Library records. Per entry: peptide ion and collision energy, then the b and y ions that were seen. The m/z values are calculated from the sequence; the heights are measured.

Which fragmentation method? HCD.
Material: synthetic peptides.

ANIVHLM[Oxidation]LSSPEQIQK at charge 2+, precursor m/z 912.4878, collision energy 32
```
147.1128(23) <y_1>
186.0873(76) <b_2>
275.1714(48) <y_2>
299.1714(100) <b_3>
388.2554(35) <y_3>
398.2398(23) <b_4>
516.3140(24) <y_4>
535.2987(80) <b_5>
541.7868(2) <b_10^2+>
645.3421(5) <y_11^2+>
645.3566(5) <y_5>
648.3828(68) <b_6>
654.8345(5) <b_12^2+>
713.8716(58) <y_12^2+>
718.8638(9) <b_13^2+>
742.4094(59) <y_6>
763.4058(14) <y_13^2+>
775.4058(2) <b_14^2+>
795.4182(37) <b_7>
819.9478(5) <y_14^2+>
829.4414(30) <y_7>
839.4351(2) <b_15^2+>
908.5023(31) <b_8>
916.4734(38) <y_8>
995.5342(22) <b_9>
1029.5575(31) <y_9>
1082.5663(34) <b_10>
1176.5929(28) <y_10>
1179.6190(1) <b_11>
1289.6770(26) <y_11>
1308.6616(22) <b_12>
1426.7358(26) <y_12>
1436.7202(23) <b_13>
1525.8043(2) <y_13>
1549.8043(11) <b_14>
1677.8629(3) <b_15>
```

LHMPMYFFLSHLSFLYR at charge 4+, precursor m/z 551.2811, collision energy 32
```
175.1190(19) <y_1>
251.1503(49) <b_2>
299.6710(1) <y_4^2+>
338.1823(39) <y_2>
382.1907(84) <b_3>
387.1773(3) <b_6^2+>
428.2363(2) <y_10^3+>
451.2664(18) <y_3>
460.7115(2) <b_7^2+>
468.2585(60) <y_7^2+>
477.2591(4) <y_11^3+>
479.2435(12) <b_4>
511.7745(69) <y_8^2+>
568.3166(63) <y_9^2+>
598.3348(27) <y_4>
610.2840(63) <b_5>
641.8508(100) <y_10^2+>
685.3668(70) <y_5>
715.3850(45) <y_11^2+>
773.3473(43) <b_6>
796.9166(10) <y_12^2+>
798.4509(54) <y_6>
862.4369(1) <y_13^2+>
920.4157(10) <b_7>
935.5098(18) <y_7>
1022.5418(32) <y_8>
1067.4841(2) <b_8>
1135.6259(10) <y_9>
1282.6942(2) <y_10>
```

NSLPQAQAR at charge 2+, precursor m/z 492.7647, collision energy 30
```
175.1190(2) <y_1>
202.0822(14) <b_2>
246.1561(1) <y_2>
315.1663(17) <b_3>
335.6852(30) <y_6^2+>
374.2146(1) <y_3>
392.2272(4) <y_7^2+>
412.2191(1) <b_4>
445.2518(6) <y_4>
573.3104(5) <y_5>
670.3631(100) <y_6>
783.4471(6) <y_7>
870.4792(1) <y_8>
```

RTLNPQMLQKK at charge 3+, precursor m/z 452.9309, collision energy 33
```
147.1128(38) <y_1>
186.1237(2) <b_3^2+>
243.1452(4) <b_4^2+>
258.1561(10) <b_2>
275.2078(19) <y_2>
291.6715(13) <b_5^2+>
371.2401(30) <b_3>
403.2664(5) <y_3>
421.2211(2) <b_7^2+>
436.7548(13) <y_7^2+>
485.2831(100) <b_4>
516.3504(14) <y_4>
582.3358(2) <b_5>
647.3909(24) <y_5>
710.3944(11) <b_6>
775.4495(8) <y_6>
872.5023(4) <y_7>
```

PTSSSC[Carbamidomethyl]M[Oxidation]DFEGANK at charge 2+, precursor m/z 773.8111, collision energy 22
```
147.1128(38) <y_1>
199.1077(81) <b_2>
261.1557(63) <y_2>
286.1397(30) <b_3>
332.1928(11) <y_3>
373.1718(34) <b_4>
389.2143(100) <y_4>
460.2038(23) <b_5>
518.2569(34) <y_5>
631.2448(10) <y_11^2+>
665.3253(71) <y_6>
674.7609(83) <y_12^2+>
725.2847(63) <y_13^2+>
767.2698(17) <b_7>
780.3522(30) <y_7>
882.2968(48) <b_8>
927.3876(28) <y_8>
1087.4183(42) <y_9>
1158.4078(43) <b_10>
1174.4503(46) <y_10>
1261.4824(41) <y_11>
1286.4664(30) <b_12>
1348.5144(87) <y_12>
1400.5093(14) <b_13>
```

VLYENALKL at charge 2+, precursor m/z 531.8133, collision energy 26
```
132.1019(3) <y_1>
213.1598(33) <b_2>
260.1969(10) <y_2>
373.2809(2) <y_3>
376.2231(2) <b_3>
425.7371(9) <y_7^2+>
444.3181(2) <y_4>
482.2791(3) <y_8^2+>
505.2657(1) <b_4>
558.3610(8) <y_5>
687.4036(15) <y_6>
690.3457(3) <b_6>
803.4298(4) <b_7>
850.4669(100) <y_7>
931.5247(1) <b_8>
963.5510(18) <y_8>
```

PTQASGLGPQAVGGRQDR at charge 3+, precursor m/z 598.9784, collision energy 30
```
175.1190(11) <y_1>
199.1077(27) <b_2>
327.1663(16) <b_3>
398.2034(15) <b_4>
429.7307(2) <y_8^2+>
485.2354(6) <b_5>
542.2863(9) <y_10^2+>
570.7971(39) <y_11^2+>
627.3391(12) <y_12^2+>
655.3409(3) <b_7>
655.8499(47) <y_13^2+>
699.3658(98) <y_14^2+>
712.3624(4) <b_8>
734.8844(100) <y_15^2+>
798.9137(87) <y_16^2+>
849.4375(45) <y_17^2+>
```

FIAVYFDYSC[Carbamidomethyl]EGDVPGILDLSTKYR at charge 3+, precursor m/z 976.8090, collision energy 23
```
175.1190(11) <y_1>
261.1598(30) <b_2>
332.1969(50) <b_3>
431.2653(11) <b_4>
594.3286(10) <b_5>
767.4172(13) <y_14^2+>
911.9538(20) <y_16^2+>
955.4698(44) <y_17^2+>
1037.0015(22) <y_18^2+>
1094.5150(57) <y_19^2+>
1106.5193(12) <b_9>
1168.0492(69) <y_20^2+>
1249.5808(100) <y_21^2+>
1262.7103(32) <y_11>
1299.1151(25) <y_22^2+>
1334.6337(55) <y_23^2+>
1361.7787(12) <y_12>
```